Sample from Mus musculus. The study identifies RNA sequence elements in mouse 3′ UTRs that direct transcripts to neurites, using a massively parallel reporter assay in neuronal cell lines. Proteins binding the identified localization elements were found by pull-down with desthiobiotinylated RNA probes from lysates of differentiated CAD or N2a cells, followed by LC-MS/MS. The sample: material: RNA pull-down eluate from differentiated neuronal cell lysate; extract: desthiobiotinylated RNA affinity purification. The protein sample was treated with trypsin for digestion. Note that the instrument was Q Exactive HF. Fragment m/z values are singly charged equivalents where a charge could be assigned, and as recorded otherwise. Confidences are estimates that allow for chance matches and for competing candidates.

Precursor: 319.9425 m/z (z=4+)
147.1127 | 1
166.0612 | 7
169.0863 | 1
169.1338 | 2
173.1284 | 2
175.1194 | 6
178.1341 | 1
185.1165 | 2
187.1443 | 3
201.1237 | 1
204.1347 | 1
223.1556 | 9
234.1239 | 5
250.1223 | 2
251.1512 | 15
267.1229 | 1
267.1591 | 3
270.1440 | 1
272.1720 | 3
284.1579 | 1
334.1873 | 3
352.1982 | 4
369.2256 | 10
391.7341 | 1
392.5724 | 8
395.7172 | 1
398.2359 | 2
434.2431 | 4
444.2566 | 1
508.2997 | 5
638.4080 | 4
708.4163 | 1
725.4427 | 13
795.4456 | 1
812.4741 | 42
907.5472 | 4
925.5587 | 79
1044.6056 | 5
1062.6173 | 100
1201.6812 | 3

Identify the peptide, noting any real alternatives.
1. TIHLSSIRPPR (confidence 0.99)

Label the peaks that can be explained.
mz,ion
173.1284,internal LS-28
175.1194,y1
185.1165,y3(2+)
187.1443,a2
201.1237,internal LS
223.1556,internal IH-28
251.1512,internal IH
272.1720,y2
334.1873,b3-18
352.1982,b3
369.2256,y3
392.5724,y10(3+)
444.2566,internal SSIR
508.2997,y4-17
638.4080,y5
708.4163,y6-17
725.4427,y6
795.4456,y7-17
812.4741,y7
907.5472,y8-18
925.5587,y8
1044.6056,y9-18
1062.6173,y9

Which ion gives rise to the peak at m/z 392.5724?
At m/z 392.5724 the ion is y10(3+), which denotes the last 10 residues (IHLSSIRPPR), charge 3+.

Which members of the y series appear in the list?
y1, y2, y3, y5, y6, y7, y8, y9 and y10.

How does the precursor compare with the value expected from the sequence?
The deviation from the calculated m/z of 319.9426 is -0.2 ppm.